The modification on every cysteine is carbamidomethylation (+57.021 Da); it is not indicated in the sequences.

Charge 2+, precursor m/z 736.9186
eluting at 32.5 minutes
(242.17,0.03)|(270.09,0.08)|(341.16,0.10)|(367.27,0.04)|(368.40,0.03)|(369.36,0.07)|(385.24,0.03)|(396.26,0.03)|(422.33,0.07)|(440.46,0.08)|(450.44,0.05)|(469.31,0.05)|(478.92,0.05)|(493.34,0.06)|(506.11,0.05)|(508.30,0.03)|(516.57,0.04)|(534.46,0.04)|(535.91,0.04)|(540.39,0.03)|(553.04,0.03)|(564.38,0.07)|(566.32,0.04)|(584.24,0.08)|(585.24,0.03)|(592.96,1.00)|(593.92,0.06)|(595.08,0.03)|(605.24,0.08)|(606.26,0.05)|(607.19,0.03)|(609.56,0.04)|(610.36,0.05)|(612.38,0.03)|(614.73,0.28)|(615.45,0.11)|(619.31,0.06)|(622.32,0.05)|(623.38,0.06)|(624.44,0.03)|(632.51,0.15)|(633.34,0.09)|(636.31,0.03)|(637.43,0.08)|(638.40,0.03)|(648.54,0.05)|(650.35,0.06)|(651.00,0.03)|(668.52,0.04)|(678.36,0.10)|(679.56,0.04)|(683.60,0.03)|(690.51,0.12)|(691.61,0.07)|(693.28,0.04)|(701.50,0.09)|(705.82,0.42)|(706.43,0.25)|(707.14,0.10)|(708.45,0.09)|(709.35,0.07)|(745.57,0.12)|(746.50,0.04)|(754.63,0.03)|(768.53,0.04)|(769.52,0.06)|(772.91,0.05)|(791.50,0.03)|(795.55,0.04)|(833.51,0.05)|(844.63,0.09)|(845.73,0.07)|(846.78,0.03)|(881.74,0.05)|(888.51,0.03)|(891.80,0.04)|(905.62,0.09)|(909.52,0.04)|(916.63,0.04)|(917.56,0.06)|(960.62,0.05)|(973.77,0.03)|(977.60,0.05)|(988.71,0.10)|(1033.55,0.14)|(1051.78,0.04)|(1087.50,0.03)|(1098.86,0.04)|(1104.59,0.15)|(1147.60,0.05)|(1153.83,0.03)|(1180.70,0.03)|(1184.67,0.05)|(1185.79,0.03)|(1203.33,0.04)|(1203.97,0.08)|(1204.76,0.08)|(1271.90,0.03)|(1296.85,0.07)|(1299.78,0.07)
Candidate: [Formyl]-KLVAQNLNAAFQK, 75% / K[Formyl]LVAQNLNAAFQK, 5%
Localization is not certain.
Precursor neutral mass: 1471.823 Da
Ion assignments (best match): 242.17 a2+, 341.16 a3+, 369.36 b3+, 440.46 b4+, 493.34 y4+, 540.39 a5+, 564.38 y5+, 678.36 y6+, 679.56 y6+ M+1, 791.50 y7+, 795.55 b7+, 888.51 y8-NH3+, 905.62 y8+, 909.52 b8+, 1033.55 y9+, 1051.78 b10+, 1104.59 y10+, 1180.70 b11-H2O+, 1299.78 y12-NH3+

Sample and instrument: Sample details: organism: Myxococcus xanthus; strain: DK1622; material: cell envelope. The digesting enzyme was trypsin. MS/MS on LTQ Orbitrap Elite, fragmentation by CID. Expect fragment mass errors of up to 0.5 m/z.